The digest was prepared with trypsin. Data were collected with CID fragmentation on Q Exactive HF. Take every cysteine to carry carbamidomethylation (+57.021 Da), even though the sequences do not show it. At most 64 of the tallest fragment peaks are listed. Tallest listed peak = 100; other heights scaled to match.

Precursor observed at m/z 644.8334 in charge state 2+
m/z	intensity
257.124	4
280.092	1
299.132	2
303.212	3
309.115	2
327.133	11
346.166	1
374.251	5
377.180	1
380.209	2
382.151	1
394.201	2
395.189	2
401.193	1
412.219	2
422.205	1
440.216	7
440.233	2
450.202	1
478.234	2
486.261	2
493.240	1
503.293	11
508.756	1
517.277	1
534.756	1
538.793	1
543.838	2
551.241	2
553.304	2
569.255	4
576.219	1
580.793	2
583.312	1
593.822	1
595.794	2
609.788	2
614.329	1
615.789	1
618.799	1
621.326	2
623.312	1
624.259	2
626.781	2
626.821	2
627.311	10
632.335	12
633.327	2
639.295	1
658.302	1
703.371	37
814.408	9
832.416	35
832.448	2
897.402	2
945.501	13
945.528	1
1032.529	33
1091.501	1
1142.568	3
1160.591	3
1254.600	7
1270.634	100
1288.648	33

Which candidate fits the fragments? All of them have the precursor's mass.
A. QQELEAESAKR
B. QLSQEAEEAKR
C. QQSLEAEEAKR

Answer: C (QQSLEAEEAKR). Matched ions (b and y): 6 for A, 8 for B and 11 for C.

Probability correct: 0.99
Assigned peaks: b2 (257.12); y2 (303.21); b3-NH3 (327.13); y3 (374.25); b4-NH3 (440.22); y4-NH3 (486.26); y4 (503.29); b5-NH3 (569.26); y10++ (580.79); y5-H2O (614.33); y5 (632.34); y6 (703.37); y7-H2O (814.41); y7 (832.42); b8-H2O (897.40); y8 (945.50); y9 (1032.53); y10-H2O (1142.57); y10 (1160.59); parent (1288.65)